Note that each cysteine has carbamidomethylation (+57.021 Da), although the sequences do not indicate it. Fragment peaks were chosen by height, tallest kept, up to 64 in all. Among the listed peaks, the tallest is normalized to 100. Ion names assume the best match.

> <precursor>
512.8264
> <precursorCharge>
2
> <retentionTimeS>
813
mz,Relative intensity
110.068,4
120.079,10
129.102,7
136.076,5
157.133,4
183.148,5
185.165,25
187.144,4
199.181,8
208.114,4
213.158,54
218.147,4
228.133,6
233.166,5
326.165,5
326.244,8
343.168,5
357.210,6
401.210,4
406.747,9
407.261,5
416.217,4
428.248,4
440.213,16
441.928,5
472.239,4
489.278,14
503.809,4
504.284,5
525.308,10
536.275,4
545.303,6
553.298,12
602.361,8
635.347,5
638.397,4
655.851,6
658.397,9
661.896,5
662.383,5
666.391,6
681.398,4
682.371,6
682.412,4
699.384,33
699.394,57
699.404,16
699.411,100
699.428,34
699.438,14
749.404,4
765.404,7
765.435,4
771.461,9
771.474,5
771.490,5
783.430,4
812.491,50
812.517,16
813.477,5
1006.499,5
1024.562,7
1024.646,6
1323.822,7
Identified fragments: 602.361 y5, 699.404 y6, 812.491 y7, 406.747 y7(2+), 213.158 b2, 326.244 b3, 129.102 y1-H2O, 357.210 y3-NH3, 472.239 y4-NH3, 681.398 y6-H2O, 682.371 y6-NH3, 185.165 a2, 1024.646 precursor, 440.213 internal PLDN, 553.298 internal PLDNI
Peptide call: VIIPLDNIK [probable, 90%]
Formula: C48H85N11O13
Precursor mass error: +5.3 ppm
Cleavages seen: 3 of 8
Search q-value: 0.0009
Observed mass: 1023.638 Da
Order not fixed by the main ion series: V1-I2, L5-K9

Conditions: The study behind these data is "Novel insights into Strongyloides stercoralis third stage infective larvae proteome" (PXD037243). The biological source of the sample is Strongyloides stercoralis. Peptides were generated by digestion with trypsin. Measurements were performed with TripleTOF 5600 as the instrument.